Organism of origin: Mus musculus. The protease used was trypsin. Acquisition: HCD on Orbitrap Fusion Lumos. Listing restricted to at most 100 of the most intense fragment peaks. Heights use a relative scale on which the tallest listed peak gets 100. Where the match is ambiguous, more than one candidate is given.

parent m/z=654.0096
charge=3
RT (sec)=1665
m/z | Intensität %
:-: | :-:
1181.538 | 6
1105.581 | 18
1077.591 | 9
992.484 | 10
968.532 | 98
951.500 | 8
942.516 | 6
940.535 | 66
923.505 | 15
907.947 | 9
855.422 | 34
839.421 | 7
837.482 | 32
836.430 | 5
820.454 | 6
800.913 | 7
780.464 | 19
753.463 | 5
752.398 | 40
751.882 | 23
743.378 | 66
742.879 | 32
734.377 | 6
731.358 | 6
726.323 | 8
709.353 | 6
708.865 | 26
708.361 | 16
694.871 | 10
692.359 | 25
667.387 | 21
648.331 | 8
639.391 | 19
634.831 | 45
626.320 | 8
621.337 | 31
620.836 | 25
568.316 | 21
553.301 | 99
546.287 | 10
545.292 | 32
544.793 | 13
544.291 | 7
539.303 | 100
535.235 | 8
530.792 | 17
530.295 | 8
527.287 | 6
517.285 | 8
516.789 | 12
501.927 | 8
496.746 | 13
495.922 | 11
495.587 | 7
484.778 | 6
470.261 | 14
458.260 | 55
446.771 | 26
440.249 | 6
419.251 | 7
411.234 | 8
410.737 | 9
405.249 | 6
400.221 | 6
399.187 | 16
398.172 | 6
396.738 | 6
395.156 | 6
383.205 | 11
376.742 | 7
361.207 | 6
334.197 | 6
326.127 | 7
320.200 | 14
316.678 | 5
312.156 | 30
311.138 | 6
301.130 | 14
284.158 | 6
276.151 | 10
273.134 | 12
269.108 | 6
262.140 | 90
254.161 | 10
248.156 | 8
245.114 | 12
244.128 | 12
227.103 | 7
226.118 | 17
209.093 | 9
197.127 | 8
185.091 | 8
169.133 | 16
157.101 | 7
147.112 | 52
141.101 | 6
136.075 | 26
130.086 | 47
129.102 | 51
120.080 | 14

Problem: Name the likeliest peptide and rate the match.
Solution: RPEK(cam)VIGMHYFSPVDK
Probability correct: 90%

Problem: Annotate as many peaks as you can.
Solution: y1 (147.112); y2 (262.140); y3 (361.207); y4 (458.260); y5 (545.292); y6 (692.359); y7 (855.422); y8 (992.484); y8++ (496.746); b2 (254.161); b3 (383.205); b4 (568.316); b5 (667.387); b5++ (334.197); b6 (780.464); b7 (837.482); b7++ (419.251); b8 (968.532); b9 (1105.581); b9++ (553.301); b10++ (634.831); b11++ (708.361); b12++ (751.882); y1-H2O (129.102); y1-NH3 (130.086); y2-H2O (244.128); y2-NH3 (245.114); y4-H2O (440.249); y5-H2O (527.287); b4-NH3++ (276.151); b7-NH3++ (410.737); b8-NH3 (951.500); b9-H2O++ (544.291); b9-NH3++ (544.793); b10-NH3++ (626.320); b12-H2O++ (742.879); a5 (639.391); a8 (940.535); a9 (1077.591); precursor-NH3+++ (648.331); internal-PV-CO (169.133); internal-SP (185.091); internal-PV (197.127); internal-PE-H2O (209.093); internal-PE (227.103); internal-MH (269.108); internal-HY-CO (273.134); internal-SPV (284.158); internal-HY (301.130); internal-YF (311.138); internal-PVD (312.156); internal-GMH (326.127); internal-YFS (398.172); internal-SPVD (399.187); imm(F) (120.080); imm(Y) (136.075); b11++ 13C (708.865)

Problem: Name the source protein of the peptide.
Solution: Trifunctional enzyme subunit alpha, mitochondrial (Hadha, Q8BMS1), residues 490 to 505.

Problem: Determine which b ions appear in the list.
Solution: b2, b3, b4, b5, b6, b7, b8, b9, b10, b11 and b12.

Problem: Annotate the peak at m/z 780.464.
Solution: The m/z 780.464 peak is b6, meaning the first 6 residues (RPEKVI), charge 1+.

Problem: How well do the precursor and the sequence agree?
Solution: Error in ppm: +1.7 (calculated m/z 654.0085).